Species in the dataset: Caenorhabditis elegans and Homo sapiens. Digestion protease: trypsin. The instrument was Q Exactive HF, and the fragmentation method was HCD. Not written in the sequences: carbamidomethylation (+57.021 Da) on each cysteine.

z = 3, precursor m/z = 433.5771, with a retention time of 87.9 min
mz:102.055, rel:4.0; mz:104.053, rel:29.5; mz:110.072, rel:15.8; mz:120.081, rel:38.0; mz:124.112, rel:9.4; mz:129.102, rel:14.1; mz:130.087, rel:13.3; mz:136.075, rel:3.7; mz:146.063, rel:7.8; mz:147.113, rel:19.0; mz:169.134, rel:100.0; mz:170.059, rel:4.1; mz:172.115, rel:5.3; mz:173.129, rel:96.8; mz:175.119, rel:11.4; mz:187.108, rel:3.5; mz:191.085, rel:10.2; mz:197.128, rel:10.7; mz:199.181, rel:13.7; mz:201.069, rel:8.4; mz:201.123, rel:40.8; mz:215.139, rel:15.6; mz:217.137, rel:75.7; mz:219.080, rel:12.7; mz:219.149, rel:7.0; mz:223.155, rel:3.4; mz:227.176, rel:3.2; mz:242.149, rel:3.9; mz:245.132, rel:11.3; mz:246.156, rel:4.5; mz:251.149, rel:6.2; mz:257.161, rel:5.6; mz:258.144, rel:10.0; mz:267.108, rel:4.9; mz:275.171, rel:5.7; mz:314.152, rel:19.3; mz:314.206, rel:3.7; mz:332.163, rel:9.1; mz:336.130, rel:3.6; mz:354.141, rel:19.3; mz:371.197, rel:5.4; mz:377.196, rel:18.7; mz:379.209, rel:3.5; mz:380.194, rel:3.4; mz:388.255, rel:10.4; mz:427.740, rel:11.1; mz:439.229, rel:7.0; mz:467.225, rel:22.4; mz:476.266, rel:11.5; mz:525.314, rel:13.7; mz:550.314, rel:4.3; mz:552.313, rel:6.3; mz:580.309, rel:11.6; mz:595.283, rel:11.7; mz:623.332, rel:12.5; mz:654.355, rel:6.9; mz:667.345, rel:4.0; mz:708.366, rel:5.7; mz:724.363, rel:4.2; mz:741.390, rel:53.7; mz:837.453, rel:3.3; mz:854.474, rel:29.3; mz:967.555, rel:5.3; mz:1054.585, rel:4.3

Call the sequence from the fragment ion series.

The precursor's neutral mass is 1297.709 Da, given m/z 433.5771 and charge 3+.

The y-ion series, read from the C-terminus, with a start of 19.018 (water plus a proton):
y1 147.113: +128.095 = K
y2 275.171: +128.058 = Q
y3 388.255: +113.084 = L/I
y4 525.314: +137.059 = H
y5 654.355: +129.041 = E
y6 741.390: +87.035 = S
y7 854.474: +113.084 = L/I
y8 967.555: +113.081 = L/I
y9 1054.585: +87.030 = S
Final y -> MH+: 244.13 = a mass that would fit F + P, or L/I + M

b series, N-terminal residue first, counted from a proton (1.007):
b2 245.132: +244.125 = a mass that would fit F + P, or L/I + M
b3 332.163: +87.031 = S

What the steps support is [244.125]SLLSEHLQK; they leave the rest open. Each L may be isoleucine.

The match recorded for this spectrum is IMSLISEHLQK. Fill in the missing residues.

Gap 244.125 -> IM (244.125)
Peptide mass: 1297.706 Da (calculated).

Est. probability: 99%
Fragment annotation:
  102.055 immonium E
  104.053 immonium M
  110.072 immonium H
  129.102 y1-H2O
  130.087 y1-NH3
  147.113 y1
  217.137 a2
  245.132 b2
  257.161 y2-H2O
  258.144 y2-NH3
  275.171 y2
  314.152 b3-H2O
  314.206 int. SLI
  332.163 b3
  336.130 int. SEH-H2O
  354.141 int. SEH
  371.197 y6^2+
  379.209 int. HLQ
  380.194 int. EHL
  388.255 y3
  427.740 y7^2+
  467.225 int. ISEH
  525.314 y4
  654.355 y5
  724.363 y6-NH3
  741.390 y6
  837.453 y7-NH3
  854.474 y7
  967.555 y8
  1054.585 y9